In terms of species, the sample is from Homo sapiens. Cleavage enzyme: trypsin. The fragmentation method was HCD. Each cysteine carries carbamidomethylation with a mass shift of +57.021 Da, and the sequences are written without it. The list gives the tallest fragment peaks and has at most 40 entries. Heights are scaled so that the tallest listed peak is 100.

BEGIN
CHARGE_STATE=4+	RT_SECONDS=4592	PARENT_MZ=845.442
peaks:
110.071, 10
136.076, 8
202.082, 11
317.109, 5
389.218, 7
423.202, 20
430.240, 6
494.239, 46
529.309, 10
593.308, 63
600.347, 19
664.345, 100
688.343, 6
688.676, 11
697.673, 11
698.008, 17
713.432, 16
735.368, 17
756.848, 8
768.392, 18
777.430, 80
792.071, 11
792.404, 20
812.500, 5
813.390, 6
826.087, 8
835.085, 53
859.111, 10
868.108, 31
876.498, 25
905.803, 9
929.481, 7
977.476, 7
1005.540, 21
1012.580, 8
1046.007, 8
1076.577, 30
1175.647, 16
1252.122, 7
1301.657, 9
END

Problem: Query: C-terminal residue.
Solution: That is arginine (R).

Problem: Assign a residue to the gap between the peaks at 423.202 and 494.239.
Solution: The gap amounts to 71.037; the matching residue is alanine (A) at residue mass 71.037.

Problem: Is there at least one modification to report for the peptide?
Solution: Yes, modified as follows: oxidation on M28.

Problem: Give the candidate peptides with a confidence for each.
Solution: NSDFQLHEIQYHLLNTHLVAEVIAVATM(ox)R
Confidence in the match: almost certain, 99%

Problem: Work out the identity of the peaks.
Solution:
Imm-H: 110.07
Imm-Y: 136.08
b2: 202.08
b3: 317.11
y7(2+): 389.22
y3: 423.20
y8-NH3(2+): 430.24
y4: 494.24
y5-CH4SO: 529.31
y5: 593.31
y6-CH4SO: 600.35
y6: 664.35
b17(3+): 697.67
b17(3+)+i: 698.01
y7-CH4SO: 713.43
b18(3+): 735.37
b12(2+): 756.85
b19(3+): 768.39
y7: 777.43
b20(3+): 792.07
b20(3+)+i: 792.40
y8-CH4SO: 812.50
b13(2+): 813.39
b21(3+): 835.09
b22(3+): 868.11
y8: 876.50
b23(3+): 905.80
b24(3+): 929.48
b16(2+): 977.48
y9: 1005.54
y10-CH4SO: 1012.58
b17(2+): 1046.01
y10: 1076.58
y11: 1175.65
b21(2+): 1252.12
b22(2+): 1301.66

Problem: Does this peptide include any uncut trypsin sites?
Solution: It has none.

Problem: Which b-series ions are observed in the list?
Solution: b2, b3, b12, b13, b16, b17, b18, b19, b20, b21, b22, b23 and b24.